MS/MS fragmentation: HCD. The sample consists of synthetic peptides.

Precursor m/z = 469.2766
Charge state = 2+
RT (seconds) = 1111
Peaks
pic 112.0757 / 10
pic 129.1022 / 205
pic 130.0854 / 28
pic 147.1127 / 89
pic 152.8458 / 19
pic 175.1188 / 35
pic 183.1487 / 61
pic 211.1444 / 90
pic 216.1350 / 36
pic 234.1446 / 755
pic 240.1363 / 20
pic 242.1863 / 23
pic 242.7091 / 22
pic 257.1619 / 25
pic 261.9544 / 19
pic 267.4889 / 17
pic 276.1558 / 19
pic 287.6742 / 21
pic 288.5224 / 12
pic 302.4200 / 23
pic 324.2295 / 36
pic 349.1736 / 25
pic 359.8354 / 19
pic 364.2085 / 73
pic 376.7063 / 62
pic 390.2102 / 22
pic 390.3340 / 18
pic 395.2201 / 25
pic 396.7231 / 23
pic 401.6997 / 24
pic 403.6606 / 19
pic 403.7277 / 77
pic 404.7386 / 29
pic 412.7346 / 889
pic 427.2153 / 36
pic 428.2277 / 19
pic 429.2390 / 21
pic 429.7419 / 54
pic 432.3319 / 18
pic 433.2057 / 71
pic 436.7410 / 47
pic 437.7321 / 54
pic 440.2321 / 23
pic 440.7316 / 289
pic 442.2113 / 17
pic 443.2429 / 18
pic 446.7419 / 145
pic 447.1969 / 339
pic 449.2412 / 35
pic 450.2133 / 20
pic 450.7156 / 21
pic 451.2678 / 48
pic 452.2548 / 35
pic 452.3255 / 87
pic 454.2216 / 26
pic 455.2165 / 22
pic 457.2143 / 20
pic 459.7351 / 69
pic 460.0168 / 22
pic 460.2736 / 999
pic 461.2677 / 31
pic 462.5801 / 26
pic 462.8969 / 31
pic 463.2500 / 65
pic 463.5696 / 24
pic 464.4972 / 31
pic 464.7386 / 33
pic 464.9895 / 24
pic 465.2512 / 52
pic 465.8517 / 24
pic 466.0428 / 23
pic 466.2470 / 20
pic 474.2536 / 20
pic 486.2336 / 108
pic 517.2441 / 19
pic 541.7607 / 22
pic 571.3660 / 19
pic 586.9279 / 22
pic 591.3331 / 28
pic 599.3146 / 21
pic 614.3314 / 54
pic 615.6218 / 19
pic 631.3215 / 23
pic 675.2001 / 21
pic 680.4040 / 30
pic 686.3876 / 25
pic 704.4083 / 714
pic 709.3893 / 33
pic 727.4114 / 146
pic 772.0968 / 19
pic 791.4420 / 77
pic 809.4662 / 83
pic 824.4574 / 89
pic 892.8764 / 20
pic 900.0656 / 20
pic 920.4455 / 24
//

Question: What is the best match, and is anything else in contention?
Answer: LPLKHDSK
Estimated probability: 99%

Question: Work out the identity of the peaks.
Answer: 147.11 y1, 234.14 y2, 349.17 y3, 486.23 y4, 614.33 y5, 727.41 y6, 364.21 y6(2+), 824.46 y7, 412.73 y7(2+), 211.14 b2, 324.23 b3, 452.33 b4, 704.41 b6, 791.44 b7, 129.10 y1-H2O, 130.09 y1-NH3, 216.14 y2-H2O, 709.39 y6-H2O, 403.73 y7-H2O(2+), 571.37 b5-H2O, 183.15 a2, 460.27 prec-H2O(2+), 242.19 internal LK

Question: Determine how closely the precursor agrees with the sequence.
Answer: Since the calculated m/z is 469.2769, the error works out to -0.7 ppm.

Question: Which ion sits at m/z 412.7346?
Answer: For m/z 412.7346, the assignment is y7(2+): the last 7 residues (PLKHDSK), charge 2+.